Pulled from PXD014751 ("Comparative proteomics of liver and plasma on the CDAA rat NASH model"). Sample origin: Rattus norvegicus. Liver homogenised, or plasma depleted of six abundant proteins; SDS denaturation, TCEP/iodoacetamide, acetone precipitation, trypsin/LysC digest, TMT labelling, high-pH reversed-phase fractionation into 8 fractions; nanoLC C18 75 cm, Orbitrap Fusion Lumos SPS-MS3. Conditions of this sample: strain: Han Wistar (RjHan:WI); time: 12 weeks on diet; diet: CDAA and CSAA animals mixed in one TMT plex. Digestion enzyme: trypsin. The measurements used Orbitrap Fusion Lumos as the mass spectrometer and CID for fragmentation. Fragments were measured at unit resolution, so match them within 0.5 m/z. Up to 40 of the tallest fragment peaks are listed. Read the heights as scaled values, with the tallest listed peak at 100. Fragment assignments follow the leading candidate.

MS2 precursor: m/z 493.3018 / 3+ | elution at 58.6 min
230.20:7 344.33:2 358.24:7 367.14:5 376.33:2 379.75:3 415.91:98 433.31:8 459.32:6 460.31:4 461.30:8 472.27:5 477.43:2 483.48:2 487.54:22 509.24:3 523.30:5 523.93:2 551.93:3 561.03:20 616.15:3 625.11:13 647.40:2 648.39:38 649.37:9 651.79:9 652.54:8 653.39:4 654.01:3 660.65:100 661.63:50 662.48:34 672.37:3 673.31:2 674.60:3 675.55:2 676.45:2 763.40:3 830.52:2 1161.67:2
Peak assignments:
376.33,y1
433.31,y2
648.39,y4
763.40,y5
561.03,y6^2+
830.52,b3
415.91,b3^2+
459.32,b4^2+
523.30,b5^2+
487.54,precursor-18^3+
649.37,y4 iso1
Call: [+229.1629]-QK[+229.1629]DSQGK[+229.1629] [99%]
Modified residues: a TMT 6/10/11-plex tag on the N-terminus, a TMT 6/10/11-plex tag on K2 and a TMT 6/10/11-plex tag on K7
Molecular formula: C55[13C]12H115N14[15N]3O19
Calculated mass: 1476.8869 Da
Intensity explained: 42%
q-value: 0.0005
Protein match: Fructose-bisphosphate aldolase B (Aldob, P00884)
Residues: 86-92
Organism: Rattus norvegicus
Measured neutral mass: 1476.884 Da
Specificity: one end was not made by the enzyme
Stretches of unproven order: none